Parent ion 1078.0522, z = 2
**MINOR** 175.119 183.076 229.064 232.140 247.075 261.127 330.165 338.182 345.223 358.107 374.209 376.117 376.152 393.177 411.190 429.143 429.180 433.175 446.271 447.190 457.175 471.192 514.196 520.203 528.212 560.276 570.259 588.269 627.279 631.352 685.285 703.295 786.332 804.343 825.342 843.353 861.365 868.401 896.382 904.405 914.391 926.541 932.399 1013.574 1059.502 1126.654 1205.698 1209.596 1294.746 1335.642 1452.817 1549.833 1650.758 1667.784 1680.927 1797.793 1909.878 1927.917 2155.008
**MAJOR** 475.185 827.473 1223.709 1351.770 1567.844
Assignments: y1 (175.119) | b2-CH4SO (183.076) | b2-H2O (229.064) | y2 (232.140) | b2 (247.075) | int IDT (330.165) | y3 (345.223) | b3-H2O (358.107) | b3 (376.117) | int M(ox)EV (376.152) | b4-CH4SO (411.190) | y4 (446.271) | a4 (447.190) | b4-H2O (457.175) | b4 (475.185) | a5 (560.276) | b5-H2O (570.259) | b5 (588.269) | y7 (631.352) | b6-H2O (685.285) | b6 (703.295) | b7-H2O (786.332) | b7 (804.343) | y9 (827.473) | b8-H2O (843.353) | b8 (861.365) | b9-CH4SO (868.401) | a9 (904.405) | b9-H2O (914.391) | y10 (926.541) | b9 (932.399) | y11 (1013.574) | y12 (1126.654) | y13-H2O (1205.698) | y13 (1223.709) | y14 (1294.746) | y15 (1351.770) | y16 (1452.817) | y17-H2O (1549.833) | y17 (1567.844) | y18 (1680.927)
Suggested sequence: (ac)-GM(ox)EVIDTGAPISVPVGGATLGR, probability 0.75
Neutral mass: 2154.090 Da

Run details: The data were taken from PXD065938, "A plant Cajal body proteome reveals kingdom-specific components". This sample is of Nicotiana benthamiana origin. Sample conditions: material: leaf nuclear fractions and isolated Cajal bodies; extract: fluorescence-activated sorted nuclei and particles, crosslink reversed; method: label-free, Orbitrap Exploris 480, top20 HCD; pooled peak list. Digestion was done with trypsin. These are deconvoluted peaks, so an ion of higher charge, the precursor included, can appear at its 1+ m/z.